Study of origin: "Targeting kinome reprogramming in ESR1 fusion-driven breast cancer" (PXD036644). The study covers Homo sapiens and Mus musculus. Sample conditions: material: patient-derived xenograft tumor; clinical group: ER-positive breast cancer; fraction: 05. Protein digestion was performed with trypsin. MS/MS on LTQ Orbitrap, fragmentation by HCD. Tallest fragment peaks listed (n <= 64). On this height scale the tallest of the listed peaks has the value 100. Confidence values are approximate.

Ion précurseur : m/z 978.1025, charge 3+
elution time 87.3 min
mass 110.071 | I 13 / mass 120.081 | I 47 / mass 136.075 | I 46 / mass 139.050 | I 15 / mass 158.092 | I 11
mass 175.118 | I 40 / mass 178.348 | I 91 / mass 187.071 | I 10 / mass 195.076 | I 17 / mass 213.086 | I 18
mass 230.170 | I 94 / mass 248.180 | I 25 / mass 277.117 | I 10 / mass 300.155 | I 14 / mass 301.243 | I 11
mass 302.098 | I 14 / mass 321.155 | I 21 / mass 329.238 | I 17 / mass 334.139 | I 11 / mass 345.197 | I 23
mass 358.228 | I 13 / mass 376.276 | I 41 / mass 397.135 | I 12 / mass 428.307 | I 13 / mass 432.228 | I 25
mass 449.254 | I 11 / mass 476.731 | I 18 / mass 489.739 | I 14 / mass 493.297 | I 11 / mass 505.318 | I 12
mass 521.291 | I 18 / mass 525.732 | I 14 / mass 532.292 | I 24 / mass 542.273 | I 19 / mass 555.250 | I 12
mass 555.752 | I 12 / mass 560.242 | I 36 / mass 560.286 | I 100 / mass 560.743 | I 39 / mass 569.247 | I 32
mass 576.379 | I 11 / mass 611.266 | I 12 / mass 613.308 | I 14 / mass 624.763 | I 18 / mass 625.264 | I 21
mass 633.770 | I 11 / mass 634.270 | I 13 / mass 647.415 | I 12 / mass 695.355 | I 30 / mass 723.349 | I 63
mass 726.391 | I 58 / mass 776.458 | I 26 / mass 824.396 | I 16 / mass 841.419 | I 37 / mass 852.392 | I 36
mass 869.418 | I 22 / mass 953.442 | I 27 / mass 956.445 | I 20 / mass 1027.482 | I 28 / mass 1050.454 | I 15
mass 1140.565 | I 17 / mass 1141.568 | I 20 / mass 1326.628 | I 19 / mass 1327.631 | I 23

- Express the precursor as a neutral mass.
  The m/z less the proton mass (1.00728), all multiplied by 3, is 2931.286 Da.

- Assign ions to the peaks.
  175.12 → y1
542.27 → y4
613.31 → y5
726.39 → y6
841.42 → y7
956.45 → y8
1027.48 → y9
1140.57 → y10
1326.63 → y12
345.20 → b1
432.23 → b2
560.29 → b3
723.35 → b4
852.39 → b5
158.09 → y1-NH3
321.16 → y2-NH3
824.40 → y7-NH3
1050.45 → b7-CH4SO
532.29 → a3
695.36 → a4
187.07 → EG internal
277.12 → EF internal
300.16 → GEL internal
302.10 → ADD internal
334.14 → FEG internal
120.08 → immonium F
136.08 → immonium Y
230.17 → whole tag
1141.57 → y10 isotope
1327.63 → y12 isotope

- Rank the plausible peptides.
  {"(+229.16)-DSQYEM(+15.99)DSEFEGELADDLAGFYR": "90%"}

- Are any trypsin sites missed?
  None present.

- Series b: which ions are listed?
  b1, b2, b3, b4 and b5.

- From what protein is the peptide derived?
  Aminopeptidase N (ANPEP, P15144, Homo sapiens), residues 173 to 195.

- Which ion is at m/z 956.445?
  The ion observed at m/z 956.445 is y8. It represents the last 8 residues (DDLAGFYR), charge 1+.